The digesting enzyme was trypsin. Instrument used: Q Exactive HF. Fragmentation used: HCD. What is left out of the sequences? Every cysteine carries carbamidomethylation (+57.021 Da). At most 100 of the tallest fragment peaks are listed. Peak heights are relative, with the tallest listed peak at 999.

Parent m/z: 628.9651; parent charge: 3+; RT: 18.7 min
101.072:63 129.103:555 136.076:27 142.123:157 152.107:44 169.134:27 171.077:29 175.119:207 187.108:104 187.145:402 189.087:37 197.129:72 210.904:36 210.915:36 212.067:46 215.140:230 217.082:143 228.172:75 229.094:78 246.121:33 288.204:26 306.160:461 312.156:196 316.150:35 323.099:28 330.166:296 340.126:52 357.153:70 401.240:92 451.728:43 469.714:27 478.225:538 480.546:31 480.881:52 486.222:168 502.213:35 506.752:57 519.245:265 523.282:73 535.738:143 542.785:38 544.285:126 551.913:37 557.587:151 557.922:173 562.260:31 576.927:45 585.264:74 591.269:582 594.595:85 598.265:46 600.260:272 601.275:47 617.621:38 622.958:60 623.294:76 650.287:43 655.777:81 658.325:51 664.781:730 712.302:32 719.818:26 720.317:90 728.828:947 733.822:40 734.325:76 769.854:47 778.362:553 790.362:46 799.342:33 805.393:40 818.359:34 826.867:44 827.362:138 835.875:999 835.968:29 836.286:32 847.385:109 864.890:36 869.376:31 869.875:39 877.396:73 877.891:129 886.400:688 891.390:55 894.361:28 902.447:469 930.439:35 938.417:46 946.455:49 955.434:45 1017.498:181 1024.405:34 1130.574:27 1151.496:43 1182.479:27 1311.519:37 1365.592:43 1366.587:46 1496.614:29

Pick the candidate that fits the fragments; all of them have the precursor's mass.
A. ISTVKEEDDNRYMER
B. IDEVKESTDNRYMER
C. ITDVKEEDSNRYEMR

Candidate C.

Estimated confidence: 0.99
Marked peaks: 175.12 -> y1+, 306.16 -> y2+, 598.27 -> y4+, 955.43 -> y7+, 478.23 -> y7++, 535.74 -> y8++, 600.26 -> y9++, 664.78 -> y10++, 728.83 -> y11++, 778.36 -> y12++, 519.25 -> y12+++, 835.88 -> y13++, 557.59 -> y13+++, 886.40 -> y14++, 591.27 -> y14+++, 215.14 -> b2+, 330.17 -> b3+, 930.44 -> b8+, 790.36 -> b13++, 938.42 -> y7-NH3+, 469.71 -> y7-NH3++, 1182.48 -> y9-NH3+, 1311.52 -> y10-NH3+, 655.78 -> y10-H2O++, 719.82 -> y11-H2O++, 720.32 -> y11-NH3++, 769.85 -> y12-NH3++, 826.87 -> y13-H2O++, 827.36 -> y13-NH3++, 877.40 -> y14-H2O++, 877.89 -> y14-NH3++, 197.13 -> b2-H2O+, 312.16 -> b3-H2O+, 187.15 -> a2+, 902.45 -> a8+, 622.96 -> precursor-H2O+++, 623.29 -> precursor-NH3+++, 189.09 -> int. TD-CO, 217.08 -> int. TD, 228.17 -> int. VK, 316.15 -> int. TDV, 502.21 -> int. KEED, 136.08 -> imm. Y, 557.92 -> y13+++ M+1
Probably mixed in: KIAVGIDNESGR [z=2] - 562.26 -> y5+, 847.39 -> y8+, 946.46 -> y9+, 1017.50 -> y10+, 1130.57 -> y11+